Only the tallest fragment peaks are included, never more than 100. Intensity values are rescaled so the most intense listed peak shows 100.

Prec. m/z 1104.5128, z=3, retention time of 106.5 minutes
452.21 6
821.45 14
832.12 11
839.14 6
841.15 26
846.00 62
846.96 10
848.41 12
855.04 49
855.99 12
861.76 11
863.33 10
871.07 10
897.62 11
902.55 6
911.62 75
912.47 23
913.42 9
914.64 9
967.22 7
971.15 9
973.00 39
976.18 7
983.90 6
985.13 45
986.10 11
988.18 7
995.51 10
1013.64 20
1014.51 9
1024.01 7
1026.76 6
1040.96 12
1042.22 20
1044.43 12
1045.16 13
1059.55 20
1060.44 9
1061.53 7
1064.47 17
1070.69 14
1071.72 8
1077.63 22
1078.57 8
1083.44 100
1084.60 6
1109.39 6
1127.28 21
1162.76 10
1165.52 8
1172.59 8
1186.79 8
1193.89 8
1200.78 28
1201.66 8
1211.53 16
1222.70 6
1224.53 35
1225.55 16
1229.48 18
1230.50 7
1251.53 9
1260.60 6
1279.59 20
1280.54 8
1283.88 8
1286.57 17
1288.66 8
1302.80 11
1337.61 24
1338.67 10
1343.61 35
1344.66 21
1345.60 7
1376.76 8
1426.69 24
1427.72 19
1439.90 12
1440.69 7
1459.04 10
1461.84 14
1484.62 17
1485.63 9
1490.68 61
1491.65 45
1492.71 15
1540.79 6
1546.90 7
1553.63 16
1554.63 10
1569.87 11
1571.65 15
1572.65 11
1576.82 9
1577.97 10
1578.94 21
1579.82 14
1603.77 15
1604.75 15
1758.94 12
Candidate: (+304.21)-EGSGGGGGMDDIFSHIFGGGLFGFM(+15.99)GNQSR, very strong
Modifications: a TMTpro tag on the N-terminus and oxidation on M25 | Formula: C137[13C]7H212N38[15N]2O46S2 | Theoretical neutral mass: 3310.5096 Da | Mass error: +2.1 ppm | Intensity explained: 52% | Bond coverage: 17 of 29 | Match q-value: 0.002 | Source protein: DnaJ homolog subfamily A member 2 (DNAJA2, O60884)
Fragment matches:
846.00	b15-H2O^2+
855.04	b15^2+
863.33	b8
871.07	y16^2+
902.55	b16-H2O^2+
911.62	b16^2+
976.18	b17-H2O^2+
985.13	b17^2+
988.18	y18^2+
1013.64	b18^2+
1042.22	b19^2+
1044.43	y19^2+
1059.55	y9
1060.44	y9 isotope
1070.69	b20^2+
1109.39	b10
1127.28	b21^2+
1172.59	y10
1200.78	b22^2+
1211.53	y11-H2O
1224.53	b11
1225.55	b11 isotope
1229.48	y11
1230.50	y11 isotope
1286.57	y12
1302.80	b24^2+
1337.61	b12
1338.67	b12 isotope
1343.61	y13
1344.66	y13 isotope
1439.90	y29^2+
1461.84	b27^2+
1484.62	b13
1485.63	b13 isotope
1490.68	y14
1491.65	y14 isotope
1571.65	b14
1572.65	b14 isotope
1603.77	y15
1604.75	y15 isotope

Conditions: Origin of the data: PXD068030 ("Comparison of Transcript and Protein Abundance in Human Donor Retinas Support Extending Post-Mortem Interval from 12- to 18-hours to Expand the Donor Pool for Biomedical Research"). Sampled organism(s): Homo sapiens. Sample details: material: retina (macular punch inferior to fovea); mixed in multiplex: post-mortem interval 12 h and 18 h, 7 donors; fraction: high pH fraction 35% acetonitrile. Protease: trypsin. Instrument: Orbitrap Eclipse, CID. Fragment masses are of low resolution, good to about 0.5 m/z.